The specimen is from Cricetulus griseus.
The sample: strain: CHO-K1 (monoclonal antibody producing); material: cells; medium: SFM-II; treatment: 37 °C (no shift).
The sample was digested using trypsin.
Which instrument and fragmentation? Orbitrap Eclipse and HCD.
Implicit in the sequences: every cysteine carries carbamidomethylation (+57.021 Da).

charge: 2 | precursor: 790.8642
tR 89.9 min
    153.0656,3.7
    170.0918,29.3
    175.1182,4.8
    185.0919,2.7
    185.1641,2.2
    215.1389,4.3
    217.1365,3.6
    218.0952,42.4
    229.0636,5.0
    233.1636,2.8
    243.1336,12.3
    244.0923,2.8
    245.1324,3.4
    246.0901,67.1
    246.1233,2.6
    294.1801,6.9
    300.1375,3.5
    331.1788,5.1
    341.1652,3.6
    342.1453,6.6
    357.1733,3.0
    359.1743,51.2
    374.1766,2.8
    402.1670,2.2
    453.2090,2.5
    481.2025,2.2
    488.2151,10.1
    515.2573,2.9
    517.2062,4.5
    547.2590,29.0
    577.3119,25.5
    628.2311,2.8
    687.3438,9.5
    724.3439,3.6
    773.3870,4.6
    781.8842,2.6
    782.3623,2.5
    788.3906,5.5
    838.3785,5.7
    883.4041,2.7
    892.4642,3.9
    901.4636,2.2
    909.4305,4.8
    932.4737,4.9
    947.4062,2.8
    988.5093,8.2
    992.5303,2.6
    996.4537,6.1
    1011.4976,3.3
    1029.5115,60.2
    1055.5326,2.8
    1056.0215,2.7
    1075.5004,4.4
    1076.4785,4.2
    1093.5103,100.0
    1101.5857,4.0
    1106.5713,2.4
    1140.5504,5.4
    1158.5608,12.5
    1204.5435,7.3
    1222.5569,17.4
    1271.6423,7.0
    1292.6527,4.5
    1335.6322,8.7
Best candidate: NMLEPSANM[Oxidation]PWFK (prob. 99%)
Elemental formula: C71H105N17O20S2; Mass error: -1.6 ppm; Share of listed intensity explained: 78%; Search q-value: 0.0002; Neutral mass: 1579.714 Da
Ion assignments:
    153.0656,3.7 unassigned
    170.0918,29.3 unassigned
    175.1182,4.8 unassigned
    185.0919,2.7 int PS
    185.1641,2.2 unassigned
    215.1389,4.3 int LE-CO
    217.1365,3.6 int ML-CO
    218.0952,42.4 a2
    229.0636,5.0 b2-NH3
    233.1636,2.8 unassigned
    243.1336,12.3 int LE
    244.0923,2.8 unassigned
    245.1324,3.4 int ML
    246.0901,67.1 b2
    246.1233,2.6 unassigned
    294.1801,6.9 y2
    300.1375,3.5 unassigned
    331.1788,5.1 a3
    341.1652,3.6 b3-H2O
    342.1453,6.6 b3-NH3
    357.1733,3.0 unassigned
    359.1743,51.2 b3
    374.1766,2.8 unassigned
    402.1670,2.2 unassigned
    453.2090,2.5 unassigned
    481.2025,2.2 unassigned
    488.2151,10.1 b4
    515.2573,2.9 y9-CH4SO²⁺
    517.2062,4.5 int PSANM[Oxidation]
    547.2590,29.0 y9²⁺
    577.3119,25.5 y4
    628.2311,2.8 unassigned
    687.3438,9.5 unassigned
    724.3439,3.6 y5
    773.3870,4.6 unassigned
    781.8842,2.6 unassigned
    782.3623,2.5 unassigned
    788.3906,5.5 unassigned
    838.3785,5.7 unassigned
    883.4041,2.7 unassigned
    892.4642,3.9 unassigned
    901.4636,2.2 unassigned
    909.4305,4.8 y7
    932.4737,4.9 unassigned
    947.4062,2.8 unassigned
    988.5093,8.2 unassigned
    992.5303,2.6 unassigned
    996.4537,6.1 y8
    1011.4976,3.3 unassigned
    1029.5115,60.2 y9-CH4SO
    1055.5326,2.8 unassigned
    1056.0215,2.7 unassigned
    1075.5004,4.4 y9-H2O
    1076.4785,4.2 y9-NH3
    1093.5103,100.0 y9
    1101.5857,4.0 unassigned
    1106.5713,2.4 unassigned
    1140.5504,5.4 unassigned
    1158.5608,12.5 y10-CH4SO
    1204.5435,7.3 y10-H2O
    1222.5569,17.4 y10
    1271.6423,7.0 y11-CH4SO
    1292.6527,4.5 unassigned
    1335.6322,8.7 y11